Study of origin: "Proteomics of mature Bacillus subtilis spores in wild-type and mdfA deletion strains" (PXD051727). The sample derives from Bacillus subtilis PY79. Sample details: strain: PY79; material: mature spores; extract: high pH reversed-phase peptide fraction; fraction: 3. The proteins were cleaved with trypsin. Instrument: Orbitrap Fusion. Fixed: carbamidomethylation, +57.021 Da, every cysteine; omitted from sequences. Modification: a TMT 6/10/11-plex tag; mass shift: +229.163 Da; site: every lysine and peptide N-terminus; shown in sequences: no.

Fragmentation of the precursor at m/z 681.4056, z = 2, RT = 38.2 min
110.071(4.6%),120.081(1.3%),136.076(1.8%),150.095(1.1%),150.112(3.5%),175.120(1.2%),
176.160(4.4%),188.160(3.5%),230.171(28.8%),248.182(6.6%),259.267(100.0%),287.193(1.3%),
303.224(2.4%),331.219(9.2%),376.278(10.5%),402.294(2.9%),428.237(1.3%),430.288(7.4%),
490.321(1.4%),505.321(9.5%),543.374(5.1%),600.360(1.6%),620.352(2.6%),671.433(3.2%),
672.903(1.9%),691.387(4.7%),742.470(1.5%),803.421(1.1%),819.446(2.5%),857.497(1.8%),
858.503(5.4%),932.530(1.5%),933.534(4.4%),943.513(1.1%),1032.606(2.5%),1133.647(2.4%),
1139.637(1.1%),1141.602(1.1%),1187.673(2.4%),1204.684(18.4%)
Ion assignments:
  230.17 whole tag
  303.22 a1
  331.22 b1
  376.28 y1
  402.29 a2
  430.29 b2
  505.32 y2
  543.37 b3
  620.35 y3
  671.43 b4
  672.90 parent-NH3 2+
  691.39 y4
  742.47 b5
  819.45 y5
  857.50 b6
  932.53 y6
Assignment: TVLQADEK (prob. 99%)
Theoretical neutral mass: 1360.7968 Da | Precursor mass error: -0.1 ppm | Share of listed intensity explained: 36% | Bond coverage: 7 of 7 | Protein match: Uncharacterized HTH-type transcriptional regulator YfiR (yfiR, O31560) | Location: 198-205 | Organism: Bacillus subtilis | Precursor neutral mass: 1360.797 Da | Residues the ladder does not order: none